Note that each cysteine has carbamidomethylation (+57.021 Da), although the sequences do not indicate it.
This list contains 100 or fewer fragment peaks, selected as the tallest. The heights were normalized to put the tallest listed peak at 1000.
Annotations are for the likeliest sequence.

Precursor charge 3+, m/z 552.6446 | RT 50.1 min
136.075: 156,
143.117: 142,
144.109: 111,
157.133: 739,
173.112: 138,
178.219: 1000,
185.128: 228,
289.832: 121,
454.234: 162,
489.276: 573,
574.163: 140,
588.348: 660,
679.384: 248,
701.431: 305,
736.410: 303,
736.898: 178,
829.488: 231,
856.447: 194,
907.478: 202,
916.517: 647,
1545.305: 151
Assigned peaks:
489.276	y4
588.348	y5
701.431	y6
829.488	y7
916.517	y8
736.410	y13++
185.128	b2
157.133	a2
Top hit: AIGNAAK[+114.0429]SQIVTNVR (confidence 90%)
Mods: a diglycine remnant of ubiquitin on K7
Precursor mass error: +0.3 ppm
Share of listed intensity explained: 56%
Bonds covered: 6 of 14
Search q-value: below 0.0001
Protein's organism: Homo sapiens
Precursor neutral mass: 1654.912 Da

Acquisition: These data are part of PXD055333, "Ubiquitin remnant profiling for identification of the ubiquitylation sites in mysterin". Species of origin: Homo sapiens. Experimental condition: strain: HEK293T; material: cells; extract: K-ε-GG ubiquitin remnant peptide enrichment. Proteolytic enzyme: trypsin. MS instrument: Orbitrap Fusion Lumos | fragmentation: HCD.